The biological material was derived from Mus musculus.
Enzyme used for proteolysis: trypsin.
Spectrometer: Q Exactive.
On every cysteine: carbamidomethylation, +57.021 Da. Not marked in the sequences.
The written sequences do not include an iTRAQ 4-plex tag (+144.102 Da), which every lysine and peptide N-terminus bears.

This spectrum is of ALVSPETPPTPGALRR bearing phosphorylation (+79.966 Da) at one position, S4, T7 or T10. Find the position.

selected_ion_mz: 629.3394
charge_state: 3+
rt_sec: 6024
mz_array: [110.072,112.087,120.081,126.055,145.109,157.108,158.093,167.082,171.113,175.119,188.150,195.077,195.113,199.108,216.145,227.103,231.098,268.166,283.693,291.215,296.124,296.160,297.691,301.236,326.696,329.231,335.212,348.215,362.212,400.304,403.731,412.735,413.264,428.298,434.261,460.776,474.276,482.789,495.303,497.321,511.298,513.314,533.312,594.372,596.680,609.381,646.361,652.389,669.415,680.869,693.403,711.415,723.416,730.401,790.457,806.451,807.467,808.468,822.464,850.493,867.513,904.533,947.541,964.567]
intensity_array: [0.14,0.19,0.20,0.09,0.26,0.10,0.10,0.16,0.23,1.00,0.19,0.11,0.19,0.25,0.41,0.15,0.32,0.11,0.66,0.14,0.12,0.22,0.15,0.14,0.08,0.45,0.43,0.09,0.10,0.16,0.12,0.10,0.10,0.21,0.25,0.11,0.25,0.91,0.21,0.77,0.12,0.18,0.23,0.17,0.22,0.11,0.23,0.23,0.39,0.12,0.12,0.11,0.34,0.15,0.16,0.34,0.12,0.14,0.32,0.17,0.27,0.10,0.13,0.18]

With the modification on S4 there is a fit to y10 2+ at 533.312 and y12 2+ at 646.361; with it on T7 there is not. Compatible with y8 2+ at 434.261, y9 2+ at 482.789 and y8 at 867.513: S4. Not compatible: T10. With the modification at S4, the peptide reads ALVS[Phospho]PETPPTPGALRR.

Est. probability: 0.99
Fragment matches: 112.087 = imm. R-NH3, 145.109 = intact tag, 157.108 = y1-H2O, 158.093 = y1-NH3, 171.113 = internal TP-CO, 175.119 = y1, 188.150 = a1, 195.113 = internal PP, 199.108 = internal TP, 216.145 = b1, 227.103 = internal PE, 231.098 = internal ET, 296.160 = internal TPP, 301.236 = a2, 326.696 = y6-NH3 2+, 329.231 = b2, 335.212 = y6 2+, 400.304 = a3, 428.298 = b3, 434.261 = y8 2+, 474.276 = y9-NH3 2+, 482.789 = y9 2+, 495.303 = internal PGALR, 497.321 = b4-H3PO4, 533.312 = y10 2+, 594.372 = b5-H3PO4, 596.680 = prec-H3PO4 3+, 646.361 = y12 2+, 652.389 = y6-NH3, 669.415 = y6, 680.869 = y13-H3PO4 2+, 723.416 = b6-H3PO4, 730.401 = y14-H3PO4 2+, 807.467 = b15-H3PO4 2+, 850.493 = y8-NH3, 867.513 = y8, 947.541 = y9-NH3, 964.567 = y9